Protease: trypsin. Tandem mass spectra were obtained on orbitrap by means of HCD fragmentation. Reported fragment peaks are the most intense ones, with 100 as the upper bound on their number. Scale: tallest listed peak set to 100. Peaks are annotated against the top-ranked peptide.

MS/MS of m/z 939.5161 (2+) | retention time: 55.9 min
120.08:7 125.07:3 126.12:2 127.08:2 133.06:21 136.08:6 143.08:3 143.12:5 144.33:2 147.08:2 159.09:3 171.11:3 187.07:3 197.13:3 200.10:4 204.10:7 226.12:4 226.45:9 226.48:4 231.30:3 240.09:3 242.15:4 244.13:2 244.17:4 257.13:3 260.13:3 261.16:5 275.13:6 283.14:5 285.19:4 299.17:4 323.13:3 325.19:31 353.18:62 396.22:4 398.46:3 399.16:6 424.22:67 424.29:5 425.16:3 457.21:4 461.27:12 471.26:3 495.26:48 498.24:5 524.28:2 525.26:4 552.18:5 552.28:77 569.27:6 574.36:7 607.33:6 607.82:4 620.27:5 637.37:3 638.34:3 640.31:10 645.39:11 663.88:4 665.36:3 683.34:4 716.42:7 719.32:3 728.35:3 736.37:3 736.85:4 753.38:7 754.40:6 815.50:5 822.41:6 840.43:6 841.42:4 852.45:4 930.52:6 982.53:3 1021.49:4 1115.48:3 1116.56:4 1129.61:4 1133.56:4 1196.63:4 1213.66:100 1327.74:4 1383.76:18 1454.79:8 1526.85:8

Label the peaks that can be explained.
y2+ = 261.16; y4+ = 461.27; y5+ = 574.36; y6+ = 645.39; y7+ = 716.42; y8+ = 815.50; y9+ = 930.52; y11+ = 1213.66; y11++ = 607.33; y12++ = 663.88; y13+ = 1383.76; y14+ = 1454.79; b4+ = 353.18; b5+ = 424.22; b6+ = 495.26; b7+ = 552.28; b8+ = 665.36; y11-NH3+ = 1196.63; a3+ = 226.12; a4+ = 325.19; a8+ = 637.37; int(AA) = 143.08; int(AV-CO) = 143.12; int(AV) = 171.11; int(AAG) = 200.10; int(AAV) = 242.15; int(VAAG) = 299.17; int(PWD) = 399.16; int(PWDV) = 498.24; int(PWDVA) = 569.27; int(PWDVAA) = 640.31; Imm-W = 159.09

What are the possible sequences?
{"(pyro)-QAAVAAGIPWDVAALSINK": "90%"}

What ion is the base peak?
The ion y11+ accounts for m/z 1213.66: the last 11 residues (PWDVAALSINK), charge 1+.

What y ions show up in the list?
y2, y4, y5, y6, y7, y8, y9, y11, y12, y13 and y14.

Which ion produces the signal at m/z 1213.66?
The identity of the m/z 1213.66 peak is y11+: the last 11 residues (PWDVAALSINK), charge 1+.

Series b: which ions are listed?
b4, b5, b6, b7 and b8.